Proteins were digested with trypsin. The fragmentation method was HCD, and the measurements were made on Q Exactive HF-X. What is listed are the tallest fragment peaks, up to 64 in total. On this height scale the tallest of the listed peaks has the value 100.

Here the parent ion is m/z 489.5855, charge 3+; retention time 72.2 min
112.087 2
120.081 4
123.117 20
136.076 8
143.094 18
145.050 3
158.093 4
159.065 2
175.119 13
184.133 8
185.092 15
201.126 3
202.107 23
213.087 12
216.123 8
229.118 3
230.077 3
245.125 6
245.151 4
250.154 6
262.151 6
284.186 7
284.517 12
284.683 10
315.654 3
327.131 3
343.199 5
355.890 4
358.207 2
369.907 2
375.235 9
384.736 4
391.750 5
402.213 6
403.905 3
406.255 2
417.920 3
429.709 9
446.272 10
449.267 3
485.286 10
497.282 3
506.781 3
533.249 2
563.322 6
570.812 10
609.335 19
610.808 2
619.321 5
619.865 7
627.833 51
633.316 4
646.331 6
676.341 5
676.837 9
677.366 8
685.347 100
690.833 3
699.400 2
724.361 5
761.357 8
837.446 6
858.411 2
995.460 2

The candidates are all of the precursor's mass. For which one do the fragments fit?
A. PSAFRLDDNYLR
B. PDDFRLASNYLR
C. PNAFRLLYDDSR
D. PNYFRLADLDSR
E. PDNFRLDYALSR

Result: E, PDNFRLDYALSR. Matching the b and y ions to the spectrum gives 3 for A, 4 for B, 4 for C, 3 for D and 16 for E.

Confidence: firm
Annotated peaks: {"y1 +R": 175.119, "y2 +S": 262.151, "y3 +L": 375.235, "y4 +A": 446.272, "y5 +Y": 609.335, "y6 +D": 724.361, "y7 +L": 837.446, "y8++ +R": 497.282, "y9++ +F": 570.812, "y10++ +N": 627.833, "y11++ +D": 685.347, "b2 +PD": 213.087, "b3 +N": 327.131, "b5++ +FR": 315.654, "b7 +LD": 858.411, "b7++": 429.709, "y1-NH3": 158.093, "y2-NH3": 245.125, "y3-NH3": 358.207, "y10-NH3++": 619.321, "y11-H2O++": 676.341, "y11-NH3++": 676.837, "a2": 185.092, "int LD": 229.118, "int DN": 230.077, "int DNFR": 533.249, "Imm-R-NH3": 112.087, "Imm-F": 120.081, "Imm-Y": 136.076}